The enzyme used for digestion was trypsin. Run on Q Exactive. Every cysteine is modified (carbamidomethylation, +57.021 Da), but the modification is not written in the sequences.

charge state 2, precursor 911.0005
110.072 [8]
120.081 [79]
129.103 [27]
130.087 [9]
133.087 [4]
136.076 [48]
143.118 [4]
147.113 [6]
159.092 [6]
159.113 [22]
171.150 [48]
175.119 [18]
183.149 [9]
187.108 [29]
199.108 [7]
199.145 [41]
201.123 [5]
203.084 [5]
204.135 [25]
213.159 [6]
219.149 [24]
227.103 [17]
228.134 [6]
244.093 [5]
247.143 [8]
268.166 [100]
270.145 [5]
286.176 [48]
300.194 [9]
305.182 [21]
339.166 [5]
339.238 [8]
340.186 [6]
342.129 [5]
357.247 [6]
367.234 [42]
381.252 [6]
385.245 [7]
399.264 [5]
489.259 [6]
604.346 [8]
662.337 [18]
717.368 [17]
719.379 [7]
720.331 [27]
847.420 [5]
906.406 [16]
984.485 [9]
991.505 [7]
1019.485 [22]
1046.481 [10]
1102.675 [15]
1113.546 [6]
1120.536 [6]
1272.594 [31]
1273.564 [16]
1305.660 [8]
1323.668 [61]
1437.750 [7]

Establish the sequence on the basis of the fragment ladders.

In neutral form, the 2+ precursor at m/z 911.0005 has a mass of 1819.986 Da.

y series, C-terminal end first, starting from the mass of water plus a proton (19.018):
y1 147.113: +128.095 = K
y2 204.135: +57.022 = G
y3 305.182: +101.047 = T
y5 604.346: +299.164 = maybe L/I + W; order not shown
y6 719.379: +115.033 = D
y7 847.420: +128.041 = Q
y8 984.485: +137.065 = H
y9 1113.546: +129.061 = E
y11 1323.668: +210.122 = maybe L/I + P; order not shown
Gap between the last y ion and the whole peptide (MH+): 497.33 = a gap, left open

b ions read from the N-terminal end; the starting point is a proton (1.007):
b2 199.145: +198.138 = perhaps V + V
b3 286.176: +87.031 = S
b4 385.245: +99.069 = V

Joining the ladders at b 385.245 and y 1323.668: 113.09 = L/I

Putting the steps together: [gap 198.138]SVL[gap 210.122]EHQD[gap 299.164]TGK. This is not a full sequence. Read L as L or I.

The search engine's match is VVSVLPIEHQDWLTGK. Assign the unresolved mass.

198.138: VV, 198.137 by calculation
210.122: PI, 210.137 by calculation
299.164: WL, 299.163 by calculation
Total: 1819.983 Da calculated, 1819.986 Da from the precursor.

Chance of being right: 0.99
Peaks accounted for: immonium H at 110.07 | y1-H2O at 129.10 | y1-NH3 at 130.09 | y1 at 147.11 | immonium W at 159.09 | a2 at 171.15 | y2-NH3 at 187.11 | b2 at 199.15 | y2 at 204.14 | int. VL at 213.16 | int. QD at 244.09 | b3-H2O at 268.17 | b3 at 286.18 | int. SVL at 300.19 | y3 at 305.18 | int. PIE at 340.19 | a4 at 357.25 | b4-H2O at 367.23 | b4 at 385.25 | y5 at 604.35 | y11++ at 662.34 | y6 at 719.38 | int. PIEHQD at 720.33 | y7 at 847.42 | y8 at 984.49 | y9 at 1113.55 | y11-H2O at 1305.66 | y11 at 1323.67